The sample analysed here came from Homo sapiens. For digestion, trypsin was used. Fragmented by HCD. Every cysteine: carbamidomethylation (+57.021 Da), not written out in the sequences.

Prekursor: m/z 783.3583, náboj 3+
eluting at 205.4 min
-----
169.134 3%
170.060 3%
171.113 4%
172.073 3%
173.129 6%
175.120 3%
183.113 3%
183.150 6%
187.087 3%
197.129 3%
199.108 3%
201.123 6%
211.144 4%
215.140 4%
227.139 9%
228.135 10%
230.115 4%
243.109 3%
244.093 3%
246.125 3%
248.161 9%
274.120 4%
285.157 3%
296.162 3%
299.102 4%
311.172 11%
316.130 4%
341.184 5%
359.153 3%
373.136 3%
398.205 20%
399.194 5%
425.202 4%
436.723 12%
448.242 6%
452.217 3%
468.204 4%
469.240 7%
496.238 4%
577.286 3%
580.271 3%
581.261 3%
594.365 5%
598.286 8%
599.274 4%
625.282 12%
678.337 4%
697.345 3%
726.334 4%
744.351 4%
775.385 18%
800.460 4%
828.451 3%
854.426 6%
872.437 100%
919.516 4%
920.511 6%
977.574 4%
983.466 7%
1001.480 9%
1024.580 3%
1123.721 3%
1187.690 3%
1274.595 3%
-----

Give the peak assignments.
171.113 → internal PT-CO
172.073 → internal NG
199.108 → internal PT
227.139 → b2
228.135 → internal LN
243.109 → internal NGA
246.125 → internal SW-CO
248.161 → y2
274.120 → internal SW
285.157 → internal LNG
296.162 → internal PPT
316.130 → internal WE
341.184 → b3
398.205 → b4
425.202 → internal EPPT
436.723 → y8++
448.242 → y4
452.217 → b5-NH3
469.240 → b5
577.286 → y5
580.271 → b6-H2O
581.261 → b6-NH3
598.286 → b6
625.282 → internal PPTEAE
678.337 → y6
775.385 → y7
854.426 → y8-H2O
872.437 → y8
983.466 → y9-H2O
1001.480 → y9
1274.595 → y11

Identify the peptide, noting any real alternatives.
(+42.01)-ALNGAEVDDFSWEPPTEAETK (99%)

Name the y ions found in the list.
y2, y4, y5, y6, y7, y8, y9 and y11.

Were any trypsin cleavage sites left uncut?
The peptide contains none.